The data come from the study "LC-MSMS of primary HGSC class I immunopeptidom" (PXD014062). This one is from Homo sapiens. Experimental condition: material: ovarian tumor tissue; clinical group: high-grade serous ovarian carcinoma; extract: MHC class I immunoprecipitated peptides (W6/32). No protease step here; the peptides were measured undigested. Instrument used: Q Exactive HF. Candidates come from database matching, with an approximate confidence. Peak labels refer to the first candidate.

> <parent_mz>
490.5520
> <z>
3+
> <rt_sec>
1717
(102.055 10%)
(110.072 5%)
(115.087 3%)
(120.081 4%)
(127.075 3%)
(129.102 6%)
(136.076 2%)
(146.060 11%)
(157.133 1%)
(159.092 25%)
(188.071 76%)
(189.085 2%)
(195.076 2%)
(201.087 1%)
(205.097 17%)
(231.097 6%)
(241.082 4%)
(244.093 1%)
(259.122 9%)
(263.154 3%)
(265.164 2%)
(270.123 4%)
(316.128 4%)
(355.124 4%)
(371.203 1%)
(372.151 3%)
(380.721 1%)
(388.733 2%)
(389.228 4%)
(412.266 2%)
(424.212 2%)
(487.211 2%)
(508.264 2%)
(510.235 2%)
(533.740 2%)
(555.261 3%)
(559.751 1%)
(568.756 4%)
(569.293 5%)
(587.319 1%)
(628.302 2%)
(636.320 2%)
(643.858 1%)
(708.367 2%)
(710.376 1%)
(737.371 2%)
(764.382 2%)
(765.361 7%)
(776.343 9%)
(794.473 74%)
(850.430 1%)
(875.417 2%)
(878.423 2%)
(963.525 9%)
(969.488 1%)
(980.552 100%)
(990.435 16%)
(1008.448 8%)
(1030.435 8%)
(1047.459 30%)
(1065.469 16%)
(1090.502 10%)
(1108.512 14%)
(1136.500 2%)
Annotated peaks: b9-H2O+ 1047.459 | immonium W 159.092 | y1+ 205.097 | b9+ 1065.469 | b8-H2O+ 990.435 | a10+ 1108.512 | a1+ 102.055 | b6-H2O+ 776.343 | b8+ 1008.448 | a2+ 231.097 | immonium H 110.072 | y2-H2O+ 316.128 | b10++ 568.756 | b2-H2O+ 241.082 | b3-H2O+ 355.124 | int(ENQ) 372.151 | int(HRVD) 508.264 | b10+ 1136.500 | b7-H2O+ 875.417 | int(RVD) 371.203 | b10-H2O++ 559.751 | int(DGA) 244.093
Sequence: EENQHRVDGAEW (prob. 0.90)
Monoisotopic mass: 1468.6331 Da
Precursor mass error: +0.7 ppm
Intensity explained: 33%
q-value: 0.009
Source protein: Plectin (PLEC, Q15149)
Measured neutral mass: 1468.634 Da